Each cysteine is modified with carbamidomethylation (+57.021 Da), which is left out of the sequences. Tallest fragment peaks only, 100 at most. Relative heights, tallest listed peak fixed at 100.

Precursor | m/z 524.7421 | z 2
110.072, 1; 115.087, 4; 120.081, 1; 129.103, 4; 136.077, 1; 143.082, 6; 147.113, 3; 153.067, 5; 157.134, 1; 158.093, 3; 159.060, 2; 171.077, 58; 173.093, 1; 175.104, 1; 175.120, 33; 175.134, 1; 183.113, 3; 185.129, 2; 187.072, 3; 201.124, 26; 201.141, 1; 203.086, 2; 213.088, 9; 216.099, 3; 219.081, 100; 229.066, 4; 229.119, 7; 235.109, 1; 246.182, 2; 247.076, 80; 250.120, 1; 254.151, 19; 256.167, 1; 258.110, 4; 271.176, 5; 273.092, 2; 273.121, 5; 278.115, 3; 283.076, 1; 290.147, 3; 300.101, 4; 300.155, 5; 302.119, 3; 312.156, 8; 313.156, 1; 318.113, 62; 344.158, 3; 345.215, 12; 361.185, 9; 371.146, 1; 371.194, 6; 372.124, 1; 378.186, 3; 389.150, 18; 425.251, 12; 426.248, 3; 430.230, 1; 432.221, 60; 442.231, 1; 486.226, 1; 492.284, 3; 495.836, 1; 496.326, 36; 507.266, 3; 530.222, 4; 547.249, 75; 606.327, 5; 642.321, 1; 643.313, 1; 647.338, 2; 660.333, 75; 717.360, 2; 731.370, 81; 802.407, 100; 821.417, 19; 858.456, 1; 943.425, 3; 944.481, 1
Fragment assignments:
175.120: y1 +R
290.147: y2 +D
361.185: y3 +A
432.221: y4 +A
547.249: y5 +D
660.333: y6 +L
731.370: y7 +A
802.407: y8 +A
247.076: b2 +N(deam)M
318.113: b3 +A
389.150: b4 +A
158.093: y1-NH3
273.121: y2-NH3
344.158: y3-NH3
530.222: y5-NH3
642.321: y6-H2O
643.313: y6-NH3
229.066: b2-H2O
300.101: b3-H2O
372.124: b4-NH3
219.081: a2
115.087: int. AA-CO
143.082: int. AA
157.134: int. AL-CO
185.129: int. AL
187.072: int. DA
201.124: int. LD-CO
203.086: int. MA
229.119: int. LD
256.167: int. AAL
258.110: int. DAA
300.155: int. ALD
371.194: int. AALD
Putative peptide: N(deam)MAALDAADR
Confidence in the match: 99%
Modifications: deamidation on N1
Chemical formula: C41H69N13O17S
Precursor mass error: +3.9 ppm
Backbone bonds with an ion: 8 of 9
Taxon: Homo sapiens

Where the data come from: In terms of species, the sample is from Homo sapiens. Peptides were produced with trypsin as the protease. Ion dissociation was performed by HCD.